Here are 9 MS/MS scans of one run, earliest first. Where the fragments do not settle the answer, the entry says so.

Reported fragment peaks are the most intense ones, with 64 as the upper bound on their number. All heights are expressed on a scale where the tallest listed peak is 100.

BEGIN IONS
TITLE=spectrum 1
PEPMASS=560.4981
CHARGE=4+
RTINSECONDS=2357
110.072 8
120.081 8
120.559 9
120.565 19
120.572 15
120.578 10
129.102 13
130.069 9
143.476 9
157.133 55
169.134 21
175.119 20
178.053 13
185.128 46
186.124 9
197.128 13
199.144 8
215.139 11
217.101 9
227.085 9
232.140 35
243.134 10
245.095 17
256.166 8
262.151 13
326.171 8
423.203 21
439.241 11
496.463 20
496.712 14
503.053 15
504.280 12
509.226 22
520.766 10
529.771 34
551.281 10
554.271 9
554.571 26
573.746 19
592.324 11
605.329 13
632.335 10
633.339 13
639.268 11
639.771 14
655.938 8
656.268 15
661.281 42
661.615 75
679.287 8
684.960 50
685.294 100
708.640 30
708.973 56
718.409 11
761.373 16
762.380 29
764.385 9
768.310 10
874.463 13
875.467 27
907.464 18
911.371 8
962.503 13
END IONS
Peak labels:
y(1)	175.119
y(2)	232.140
y(7)²⁺	423.203
y(9)²⁺	509.226
y(10)²⁺	573.746
y(11)²⁺	639.268
y(13)²⁺	768.310
b(2)	185.128
b(3)	256.166
a(2)	157.133
y(11)²⁺+i	639.771
Best hit: LAAPVEVEEMEGDNNRNDGR plus an aluminium ion in place of three protons (+23.958 Da), site not determined
Estimated probability: 40%

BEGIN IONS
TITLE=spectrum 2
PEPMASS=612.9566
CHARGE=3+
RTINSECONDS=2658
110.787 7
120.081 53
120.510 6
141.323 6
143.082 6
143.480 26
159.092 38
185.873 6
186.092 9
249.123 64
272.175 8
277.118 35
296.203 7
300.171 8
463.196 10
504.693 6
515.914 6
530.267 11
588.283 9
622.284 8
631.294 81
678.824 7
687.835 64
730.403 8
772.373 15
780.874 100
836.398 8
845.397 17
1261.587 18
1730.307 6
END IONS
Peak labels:
y(5)	730.403
y(8)²⁺	530.267
y(10)	1261.587
y(10)²⁺	631.294
y(11)²⁺	687.835
y(12)²⁺	780.874
y(13)²⁺	845.397
b(2)	277.118
b(3)	463.196
y(10)-H2O²⁺	622.284
y(11)-H2O²⁺	678.824
y(12)-NH3²⁺	772.373
y(13)-H2O²⁺	836.398
a(2)	249.123
int WL-CO	272.175
int WL	300.171
immonium F	120.081
immonium W	159.092
Best hit: FEWLSDEEAH[+57.0215]FNKK
Estimated probability: 15%
Close rivals: FEWLSDEEAHFNK[+57.0215]K (confidence 15%)
These differ only in where the modification sits.

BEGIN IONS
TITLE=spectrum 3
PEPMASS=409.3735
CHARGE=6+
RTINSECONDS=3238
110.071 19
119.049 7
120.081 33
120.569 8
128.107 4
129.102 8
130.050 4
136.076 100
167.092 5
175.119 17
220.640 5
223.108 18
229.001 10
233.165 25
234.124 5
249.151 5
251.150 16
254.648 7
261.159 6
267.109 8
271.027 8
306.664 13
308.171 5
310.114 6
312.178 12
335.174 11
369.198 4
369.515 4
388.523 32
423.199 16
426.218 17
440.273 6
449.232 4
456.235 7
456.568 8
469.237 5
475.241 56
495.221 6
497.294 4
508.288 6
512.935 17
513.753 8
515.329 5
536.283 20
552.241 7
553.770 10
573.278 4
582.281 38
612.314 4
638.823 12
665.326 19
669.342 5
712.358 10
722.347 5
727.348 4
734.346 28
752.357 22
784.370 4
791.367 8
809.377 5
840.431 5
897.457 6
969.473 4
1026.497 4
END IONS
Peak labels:
y(1)	175.119
y(2)	312.178
y(3)	497.294
y(3)²⁺	249.151
y(4)²⁺	306.664
y(5)	669.342
y(5)²⁺	335.174
y(6)	784.370
y(7)	897.457
y(7)²⁺	449.232
y(8)	1026.497
y(8)²⁺	513.753
y(9)²⁺	582.281
y(9)³⁺	388.523
y(10)²⁺	638.823
y(10)³⁺	426.218
y(11)²⁺	712.358
y(11)³⁺	475.241
y(12)³⁺	512.935
b(2)	251.150
b(3)	308.171
b(4)	423.199
b(5)	536.283
b(6)	665.326
b(7)	752.357
y(9)-H2O²⁺	573.278
a(5)	508.288
int IF-CO	233.165
int IF	261.159
int HE	267.109
int HGD	310.114
int HELD	495.221
immonium H	110.071
immonium F	120.081
immonium Y	136.076
Best hit: IHGDLESYIFLHELDGDK[+57.0215]HR
Estimated probability: 30%
Close rivals: IHGDLESYIFLHELDGDKH[+57.0215]R (confidence 30%); IHGDLESYIFLHELDGD[+57.0215]KHR (confidence 10%)
These differ only in where the modification sits.

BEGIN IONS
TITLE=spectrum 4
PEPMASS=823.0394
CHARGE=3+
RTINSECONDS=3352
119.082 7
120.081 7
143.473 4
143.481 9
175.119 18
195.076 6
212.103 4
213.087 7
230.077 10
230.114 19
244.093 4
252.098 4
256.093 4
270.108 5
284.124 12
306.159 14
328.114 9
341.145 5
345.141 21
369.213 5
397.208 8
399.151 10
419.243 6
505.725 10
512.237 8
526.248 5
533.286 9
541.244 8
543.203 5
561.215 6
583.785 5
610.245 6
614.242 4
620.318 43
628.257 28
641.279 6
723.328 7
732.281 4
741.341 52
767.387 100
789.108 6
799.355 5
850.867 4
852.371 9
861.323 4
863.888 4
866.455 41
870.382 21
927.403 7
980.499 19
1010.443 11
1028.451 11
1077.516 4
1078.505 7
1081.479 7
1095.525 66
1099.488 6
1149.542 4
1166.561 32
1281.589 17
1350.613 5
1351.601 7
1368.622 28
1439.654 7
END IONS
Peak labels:
y(1)	175.119
y(2)	306.159
y(3)	419.243
y(4)	533.286
y(5)	620.318
y(6)	767.387
y(7)	866.455
y(8)	980.499
y(9)	1095.525
y(10)	1166.561
y(10)²⁺	583.785
y(11)	1281.589
y(12)	1368.622
y(13)	1439.654
y(16)²⁺	863.888
b(2)	230.114
b(3)	345.141
b(6)	628.257
b(7)	741.341
b(8)	870.382
b(9)	927.403
b(10)	1028.451
b(11)	1099.488
y(9)-H2O	1077.516
y(9)-NH3	1078.505
y(10)-NH3	1149.542
y(12)-H2O	1350.613
y(12)-NH3	1351.601
b(2)-H2O	212.103
b(2)-NH3	213.087
b(3)-NH3	328.114
b(6)-H2O	610.245
b(7)-H2O	723.328
b(8)-H2O	852.371
b(10)-H2O	1010.443
b(11)-H2O	1081.479
int N[+0.9840]N	230.077
int QD	244.093
int PDA	284.124
int QDP	341.145
int PDAI	397.208
int DPDA	399.151
int PDAIE	526.248
immonium F	120.081
Best hit: TQDPDAIEGTASDAN[+0.9840]NVFSNLMR
Estimated probability: 95%

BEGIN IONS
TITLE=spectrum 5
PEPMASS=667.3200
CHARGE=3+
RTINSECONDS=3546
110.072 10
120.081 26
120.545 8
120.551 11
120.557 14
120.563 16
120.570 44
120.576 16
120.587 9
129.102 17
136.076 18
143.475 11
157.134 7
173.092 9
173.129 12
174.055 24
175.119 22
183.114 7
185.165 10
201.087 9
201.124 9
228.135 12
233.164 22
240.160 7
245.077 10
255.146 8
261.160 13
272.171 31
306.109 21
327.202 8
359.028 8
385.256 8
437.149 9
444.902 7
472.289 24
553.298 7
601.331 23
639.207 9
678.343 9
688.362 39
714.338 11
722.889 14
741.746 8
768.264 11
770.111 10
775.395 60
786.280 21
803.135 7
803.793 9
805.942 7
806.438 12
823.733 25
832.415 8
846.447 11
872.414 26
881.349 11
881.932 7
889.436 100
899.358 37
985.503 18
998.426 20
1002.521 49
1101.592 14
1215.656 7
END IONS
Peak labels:
y(1)	175.119
y(2)	272.171
y(3)	385.256
y(4)	472.289
y(5)	601.331
y(6)	688.362
y(7)	775.395
y(8)	889.436
y(9)	1002.521
y(10)	1101.592
b(2)	306.109
b(3)	437.149
b(5)	639.207
b(6)	786.280
b(7)	899.358
b(8)	998.426
y(2)-NH3	255.146
y(4)-NH3²⁺	228.135
y(8)-NH3	872.414
y(9)-NH3	985.503
b(6)-H2O	768.264
b(7)-H2O	881.349
int SL-CO	173.129
int SL-H2O	183.114
int SL	201.124
int FI-CO	233.164
int FI	261.160
int VLN	327.202
immonium F	120.081
Best hit: SW[+31.9898]MSDFIVLNSSESLPR
Estimated probability: 85%

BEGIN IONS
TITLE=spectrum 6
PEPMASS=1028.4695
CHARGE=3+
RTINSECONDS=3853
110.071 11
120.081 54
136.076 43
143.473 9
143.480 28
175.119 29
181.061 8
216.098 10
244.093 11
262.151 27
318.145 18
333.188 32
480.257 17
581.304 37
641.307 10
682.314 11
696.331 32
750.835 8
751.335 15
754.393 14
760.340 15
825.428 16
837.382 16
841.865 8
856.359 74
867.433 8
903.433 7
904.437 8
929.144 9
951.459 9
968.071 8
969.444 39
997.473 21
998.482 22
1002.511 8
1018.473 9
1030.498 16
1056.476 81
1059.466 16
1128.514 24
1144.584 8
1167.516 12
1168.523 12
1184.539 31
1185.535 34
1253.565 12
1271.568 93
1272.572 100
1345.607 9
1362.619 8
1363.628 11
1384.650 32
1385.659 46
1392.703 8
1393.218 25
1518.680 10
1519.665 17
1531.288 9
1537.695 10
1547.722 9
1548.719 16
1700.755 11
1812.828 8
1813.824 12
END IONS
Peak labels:
y(1)	175.119
y(2)	262.151
y(3)	333.188
y(4)	480.257
y(5)	581.304
y(6)	696.331
y(7)	856.359
y(8)	969.444
y(9)	1056.476
y(10)	1184.539
y(11)	1271.568
y(12)	1384.650
y(13)	1547.722
b(6)	641.307
b(7)	754.393
b(8)	825.428
b(9)	997.473
b(10)	1128.514
b(12)	1362.619
b(16)	1812.828
y(10)-NH3	1167.516
y(11)-H2O	1253.565
b(14)-H2O	1518.680
b(21)-H2O²⁺	1185.535
int SQ	216.098
int AD[+57.0215]	244.093
immonium H	110.071
immonium F	120.081
immonium Y	136.076
b(9)+i	998.482
y(10)-NH3+i	1168.523
y(11)+i	1272.572
b(12)+i	1363.628
y(12)+i	1385.659
y(13)+i	1548.719
b(16)+i	1813.824
Best hit: MSTLHALAD[+57.0215]MFSSSYLSQSLC[+57.0215]DTFASR
Estimated probability: 75%

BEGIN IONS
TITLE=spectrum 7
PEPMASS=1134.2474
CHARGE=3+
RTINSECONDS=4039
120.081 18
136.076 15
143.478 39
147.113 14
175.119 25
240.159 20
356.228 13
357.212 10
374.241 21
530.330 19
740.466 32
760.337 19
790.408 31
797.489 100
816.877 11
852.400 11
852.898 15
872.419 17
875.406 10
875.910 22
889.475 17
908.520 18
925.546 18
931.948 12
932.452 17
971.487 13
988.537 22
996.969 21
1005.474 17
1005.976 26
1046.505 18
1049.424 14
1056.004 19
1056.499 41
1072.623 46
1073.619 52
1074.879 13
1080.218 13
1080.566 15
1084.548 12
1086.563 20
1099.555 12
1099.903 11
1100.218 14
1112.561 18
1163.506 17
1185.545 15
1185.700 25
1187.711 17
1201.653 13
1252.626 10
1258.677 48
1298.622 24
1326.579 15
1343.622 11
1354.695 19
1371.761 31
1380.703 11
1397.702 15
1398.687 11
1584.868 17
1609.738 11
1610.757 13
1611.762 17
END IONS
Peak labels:
y(1)	175.119
y(7)	790.408
y(8)	889.475
y(9)	988.537
y(11)	1201.653
y(12)	1258.677
y(13)	1371.761
y(16)	1584.868
b(9)	1163.506
b(13)²⁺	760.337
b(14)²⁺	816.877
b(15)²⁺	852.400
immonium F	120.081
b(15)²⁺+i	852.898
Best hit: MK[+114.0317]PGC[+57.0215]EQFAVAADIALGGVLGNVVVSTQDIAR
Estimated probability: 25%

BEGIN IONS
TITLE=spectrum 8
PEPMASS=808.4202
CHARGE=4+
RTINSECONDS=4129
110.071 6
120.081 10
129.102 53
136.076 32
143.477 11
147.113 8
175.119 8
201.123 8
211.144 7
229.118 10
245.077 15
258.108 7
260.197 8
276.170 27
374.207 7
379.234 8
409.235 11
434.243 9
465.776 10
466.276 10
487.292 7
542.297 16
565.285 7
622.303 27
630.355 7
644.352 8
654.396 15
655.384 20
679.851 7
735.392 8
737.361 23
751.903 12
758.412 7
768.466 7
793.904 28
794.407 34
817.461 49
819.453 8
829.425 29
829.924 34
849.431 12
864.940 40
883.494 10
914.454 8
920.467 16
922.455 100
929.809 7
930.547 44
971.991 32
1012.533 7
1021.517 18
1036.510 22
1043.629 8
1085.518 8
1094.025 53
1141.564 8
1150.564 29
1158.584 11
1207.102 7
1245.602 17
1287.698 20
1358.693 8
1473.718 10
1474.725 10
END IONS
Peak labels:
y(1)	147.113
y(2)	260.197
y(15)²⁺	829.924
y(25)³⁺	929.809
b(2)	276.170
b(6)	654.396
b(7)	817.461
b(7)²⁺	409.235
b(8)	930.547
b(8)²⁺	465.776
b(9)	1043.629
b(11)	1287.698
b(11)²⁺	644.352
y(1)-H2O	129.102
y(3)-NH3	374.207
y(20)-H2O²⁺	1085.518
int DAA	258.108
int PAPL	379.234
int PLYI	487.292
int PAPLY	542.297
int PAPLYI	655.384
immonium H	110.071
immonium F	120.081
immonium Y	136.076
b(8)²⁺+i	466.276
Best hit: FKPAPLYILDEVDAALDLSHT[+27.9949]ANIGM[+15.9949]MIK
Estimated probability: 15%
Close rivals: FKPAPLYILDEVDAALDLS[+27.9949]HTANIGM[+15.9949]MIK (confidence 10%); FKPAPLYILDEVDAALDLS[+27.9949]HTANIGMM[+15.9949]IK (confidence 10%)
These differ only in where the modification sits.

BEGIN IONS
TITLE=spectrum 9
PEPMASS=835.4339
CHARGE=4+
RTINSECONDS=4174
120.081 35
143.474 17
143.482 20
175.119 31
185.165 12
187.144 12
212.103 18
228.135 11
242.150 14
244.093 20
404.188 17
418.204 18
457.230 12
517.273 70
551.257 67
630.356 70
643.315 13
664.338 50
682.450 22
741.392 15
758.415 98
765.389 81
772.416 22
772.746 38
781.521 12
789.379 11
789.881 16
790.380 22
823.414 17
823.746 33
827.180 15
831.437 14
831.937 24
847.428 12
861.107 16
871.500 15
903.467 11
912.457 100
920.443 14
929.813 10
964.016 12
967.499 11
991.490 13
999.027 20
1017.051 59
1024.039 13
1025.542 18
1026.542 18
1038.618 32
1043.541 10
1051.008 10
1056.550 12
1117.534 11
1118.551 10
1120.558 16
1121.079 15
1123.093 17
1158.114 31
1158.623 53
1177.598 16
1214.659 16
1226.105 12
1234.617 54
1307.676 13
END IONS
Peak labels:
y(1)	175.119
y(3)	418.204
y(4)	517.273
y(5)	630.356
y(6)	758.415
y(7)	871.500
b(18)²⁺	999.027
b(21)²⁺	1177.598
b(22)²⁺	1234.617
b(22)³⁺	823.414
b(23)³⁺	861.107
y(6)-NH3	741.392
b(7)-CH4SO	765.389
b(22)-NH3²⁺	1226.105
immonium F	120.081
b(22)³⁺+i	823.746
Best hit: [+42.0106]-M[+15.9949]GETVRPSSIVSFLLHIANENNLQIVQDR
Estimated probability: 25%

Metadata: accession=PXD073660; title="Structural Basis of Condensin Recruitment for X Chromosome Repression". The biological source of the sample is Caenorhabditis elegans. Recombinant proteins cross-linked with 0.5 mM BS3, cross-linked bands excised from SDS-PAGE, in-gel trypsin digest; Vanquish Neo with 50 cm µPAC Neo column, 60 min gradient; Orbitrap Ascend DDA, stepped HCD. Sample details: treatment: BS3 cross-linking; dose: 0.5 mM BS3; extract: in-gel trypsin digest of cross-linked bands. The sample was digested using trypsin. The instrument in this experiment was Orbitrap Ascend.